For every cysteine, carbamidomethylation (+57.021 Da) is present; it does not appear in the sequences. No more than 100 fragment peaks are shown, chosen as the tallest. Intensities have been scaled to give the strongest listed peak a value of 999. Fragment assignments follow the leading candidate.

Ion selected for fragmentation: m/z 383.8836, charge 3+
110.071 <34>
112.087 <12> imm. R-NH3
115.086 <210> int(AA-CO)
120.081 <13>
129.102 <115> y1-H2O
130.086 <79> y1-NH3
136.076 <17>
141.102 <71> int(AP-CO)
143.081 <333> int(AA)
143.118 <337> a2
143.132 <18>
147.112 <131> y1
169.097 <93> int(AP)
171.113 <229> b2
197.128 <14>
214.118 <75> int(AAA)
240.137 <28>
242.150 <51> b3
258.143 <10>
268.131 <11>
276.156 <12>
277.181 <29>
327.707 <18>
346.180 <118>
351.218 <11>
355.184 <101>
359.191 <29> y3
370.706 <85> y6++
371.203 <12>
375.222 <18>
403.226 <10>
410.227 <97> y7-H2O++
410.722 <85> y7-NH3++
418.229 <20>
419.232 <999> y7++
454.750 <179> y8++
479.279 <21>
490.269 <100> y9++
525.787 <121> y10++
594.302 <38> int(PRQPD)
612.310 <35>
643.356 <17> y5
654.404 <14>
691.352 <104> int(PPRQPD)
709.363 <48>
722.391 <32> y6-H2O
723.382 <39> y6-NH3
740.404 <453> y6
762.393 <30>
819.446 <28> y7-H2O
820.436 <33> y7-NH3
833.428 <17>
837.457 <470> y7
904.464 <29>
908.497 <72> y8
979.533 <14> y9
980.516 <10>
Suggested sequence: VAAAPPRQPDK
Estimated probability: 0.99
Chemical formula: C50H84N16O15; Theoretical neutral mass: 1148.6302 Da; Precursor mass error: -1.1 ppm; Intensity explained: 87%; Cleavages seen: 8 of 10; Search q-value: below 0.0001; Taxon: Mus musculus

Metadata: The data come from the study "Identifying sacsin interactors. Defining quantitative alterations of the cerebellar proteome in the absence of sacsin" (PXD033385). Species listed for the study: Homo sapiens and Mus musculus. The sample: strain: C57BL/6; material: cerebellum; genotype: wild type; extract: whole tissue lysate (8 M urea); method: Orbitrap Exploris 480. The peptides result from digestion with trypsin. Fragmentation: HCD.